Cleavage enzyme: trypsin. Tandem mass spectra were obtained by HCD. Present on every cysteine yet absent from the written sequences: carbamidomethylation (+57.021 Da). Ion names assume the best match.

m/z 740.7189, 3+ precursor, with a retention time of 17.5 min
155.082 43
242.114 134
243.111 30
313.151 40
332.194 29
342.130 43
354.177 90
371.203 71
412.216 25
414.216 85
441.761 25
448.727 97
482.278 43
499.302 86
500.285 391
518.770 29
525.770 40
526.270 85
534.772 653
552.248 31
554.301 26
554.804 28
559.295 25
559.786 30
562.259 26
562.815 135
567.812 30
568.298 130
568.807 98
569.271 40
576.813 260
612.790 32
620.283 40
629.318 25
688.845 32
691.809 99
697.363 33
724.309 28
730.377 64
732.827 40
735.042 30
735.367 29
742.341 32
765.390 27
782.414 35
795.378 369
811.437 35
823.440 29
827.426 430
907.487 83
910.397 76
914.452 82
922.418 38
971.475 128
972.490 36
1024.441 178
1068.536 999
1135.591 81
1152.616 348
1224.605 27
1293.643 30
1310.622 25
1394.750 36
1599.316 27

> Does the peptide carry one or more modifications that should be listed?
The answer is no.

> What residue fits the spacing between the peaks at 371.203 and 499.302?
Taking the difference yields 128.099, in agreement with lysine (K), residue mass 128.095.

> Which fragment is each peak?
y(3) = 332.194, y(5) = 500.285, y(6) = 629.318, y(7) = 730.377, y(8) = 827.426, y(8)(2+) = 414.216, y(9) = 914.452, y(10) = 971.475, y(11) = 1068.536, y(11)(2+) = 534.772, y(14) = 1310.622, b(3) = 371.203, b(4) = 499.302, b(7) = 811.437, b(11) = 1152.616, b(11)(2+) = 576.813, b(14)(2+) = 697.363, y(9)-18(2+) = 448.727, y(11)-18(2+) = 525.770, b(3)-17 = 354.177, b(4)-17 = 482.278, b(11)-17 = 1135.591, b(11)-18(2+) = 567.812, b(11)-17(2+) = 568.298, b(14)-17(2+) = 688.845, parent-17(3+) = 735.042, internal PG = 155.082, internal PGS = 242.114, internal NQ = 243.111, internal PSQ = 313.151, internal PSQV = 412.216

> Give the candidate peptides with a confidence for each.
KNQKPSQVNGAPGSPTEPAGQK (confidence 99%)